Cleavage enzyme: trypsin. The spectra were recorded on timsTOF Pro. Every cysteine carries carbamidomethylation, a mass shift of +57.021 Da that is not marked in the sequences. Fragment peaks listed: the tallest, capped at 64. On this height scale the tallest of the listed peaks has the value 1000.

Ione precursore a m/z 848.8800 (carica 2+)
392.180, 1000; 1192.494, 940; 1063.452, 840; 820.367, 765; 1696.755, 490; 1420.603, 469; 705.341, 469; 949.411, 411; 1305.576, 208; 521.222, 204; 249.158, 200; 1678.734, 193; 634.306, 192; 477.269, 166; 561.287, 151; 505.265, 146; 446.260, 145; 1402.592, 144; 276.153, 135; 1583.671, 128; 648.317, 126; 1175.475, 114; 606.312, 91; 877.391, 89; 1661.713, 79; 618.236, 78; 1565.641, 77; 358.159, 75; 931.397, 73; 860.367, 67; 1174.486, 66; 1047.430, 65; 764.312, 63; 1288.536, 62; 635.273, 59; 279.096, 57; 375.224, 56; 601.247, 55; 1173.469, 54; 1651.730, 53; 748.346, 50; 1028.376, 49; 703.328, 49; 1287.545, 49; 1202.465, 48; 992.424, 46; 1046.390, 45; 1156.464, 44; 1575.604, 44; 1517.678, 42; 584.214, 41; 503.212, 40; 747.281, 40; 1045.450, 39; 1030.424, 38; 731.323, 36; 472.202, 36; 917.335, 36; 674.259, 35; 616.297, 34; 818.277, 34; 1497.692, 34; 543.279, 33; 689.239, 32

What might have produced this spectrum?
LYDIENEDGSDAVEK - almost certain

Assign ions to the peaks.
276.15 y2
375.22 y3
446.26 y4
561.29 y5
648.32 y6
705.34 y7
820.37 y8
949.41 y9
1063.45 y10
1192.49 y11
1305.58 y12
1420.60 y13
1583.67 y14
392.18 b3
505.27 b4
634.31 b5
748.35 b6
877.39 b7
992.42 b8
543.28 y5-H2O
931.40 y9-H2O
1045.45 y10-H2O
1174.49 y11-H2O
1175.48 y11-NH3
1402.59 y13-H2O
616.30 b5-H2O
731.32 b6-NH3
860.37 b7-NH3
249.16 a2
477.27 a4
606.31 a5
1696.76 parent
279.10 YD internal
358.16 DIE internal
472.20 DIEN internal
521.22 YDIE internal

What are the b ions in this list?
b3, b4, b5, b6, b7 and b8.

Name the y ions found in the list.
y2, y3, y4, y5, y6, y7, y8, y9, y10, y11, y12, y13 and y14.